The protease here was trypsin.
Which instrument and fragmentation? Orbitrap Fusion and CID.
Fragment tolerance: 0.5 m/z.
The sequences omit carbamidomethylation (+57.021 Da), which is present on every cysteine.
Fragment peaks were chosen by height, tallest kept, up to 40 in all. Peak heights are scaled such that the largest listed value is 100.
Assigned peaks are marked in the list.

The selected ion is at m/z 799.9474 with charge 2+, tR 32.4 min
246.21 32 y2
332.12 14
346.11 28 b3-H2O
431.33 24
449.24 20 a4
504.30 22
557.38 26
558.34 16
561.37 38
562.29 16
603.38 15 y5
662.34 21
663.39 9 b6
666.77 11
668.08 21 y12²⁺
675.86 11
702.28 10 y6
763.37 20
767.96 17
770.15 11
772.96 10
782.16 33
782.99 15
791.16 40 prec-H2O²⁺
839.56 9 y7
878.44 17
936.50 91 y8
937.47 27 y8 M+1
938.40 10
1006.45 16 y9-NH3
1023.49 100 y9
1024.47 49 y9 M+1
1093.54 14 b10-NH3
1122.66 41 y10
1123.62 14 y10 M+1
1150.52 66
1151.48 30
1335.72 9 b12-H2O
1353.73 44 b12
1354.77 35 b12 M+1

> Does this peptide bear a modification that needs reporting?
No.

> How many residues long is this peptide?
It contains 14 residues.

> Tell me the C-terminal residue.
Arginine [R].

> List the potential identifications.
YTVLVSPHVNKDAR
Assignment confidence: 99%

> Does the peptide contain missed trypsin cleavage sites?
Yes, 1: after K11.

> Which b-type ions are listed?
b6 and b12.